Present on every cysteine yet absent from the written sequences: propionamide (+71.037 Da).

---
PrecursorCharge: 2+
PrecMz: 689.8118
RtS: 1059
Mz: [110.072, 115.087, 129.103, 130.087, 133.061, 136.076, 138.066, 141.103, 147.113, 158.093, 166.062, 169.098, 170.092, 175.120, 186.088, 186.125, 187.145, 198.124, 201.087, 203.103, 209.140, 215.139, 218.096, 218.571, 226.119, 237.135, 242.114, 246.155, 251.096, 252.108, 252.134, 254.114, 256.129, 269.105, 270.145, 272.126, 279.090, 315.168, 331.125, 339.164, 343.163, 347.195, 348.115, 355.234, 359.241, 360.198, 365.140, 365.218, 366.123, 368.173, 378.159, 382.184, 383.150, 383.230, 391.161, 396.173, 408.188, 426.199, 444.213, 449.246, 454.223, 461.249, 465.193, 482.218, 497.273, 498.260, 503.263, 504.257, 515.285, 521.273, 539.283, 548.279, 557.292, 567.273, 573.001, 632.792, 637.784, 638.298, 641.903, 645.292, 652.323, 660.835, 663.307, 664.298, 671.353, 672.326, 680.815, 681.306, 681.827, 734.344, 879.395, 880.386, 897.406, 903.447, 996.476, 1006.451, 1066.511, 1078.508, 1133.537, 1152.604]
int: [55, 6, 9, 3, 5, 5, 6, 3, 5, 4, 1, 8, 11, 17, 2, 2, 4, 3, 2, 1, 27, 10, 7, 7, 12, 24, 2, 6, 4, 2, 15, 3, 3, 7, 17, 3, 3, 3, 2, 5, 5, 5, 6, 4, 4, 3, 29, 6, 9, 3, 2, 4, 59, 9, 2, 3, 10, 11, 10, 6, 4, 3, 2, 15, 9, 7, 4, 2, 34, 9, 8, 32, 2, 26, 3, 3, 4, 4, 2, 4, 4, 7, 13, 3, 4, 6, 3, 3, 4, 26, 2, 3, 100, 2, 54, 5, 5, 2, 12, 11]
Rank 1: NMHVYADSTGQR [near certain, 99%]
Calculated mass: 1377.6095 Da
Mass error: -0.4 ppm
Intensity explained: 58%
Cleavages seen: 10 of 11
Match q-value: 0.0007
Residues whose order the peaks leave open: G10-Q11
Fragment matches:
897.406	y8
383.150	b3
110.072	Imm-H
996.476	y9
548.279	y5
365.140	b3-H2O
209.140	internal HV-CO
567.273	y10^2
734.344	y7
237.135	internal HV
175.120	y1
482.218	b4
663.307	y6
1133.537	y10
366.123	b3-NH3
269.105	internal MH
218.096	a2
136.076	Imm-Y
158.093	y1-NH3
454.223	a4
680.815	precursor-H2O^2
632.792	y11^2
880.386	y8-NH3
461.249	y4
681.306	precursor-NH3^2
368.173	internal MHV
360.198	y3
879.395	y8-H2O
465.193	b4-NH3
186.088	internal GQ

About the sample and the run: The digest was prepared with trypsin. MS/MS acquired on Q Exactive.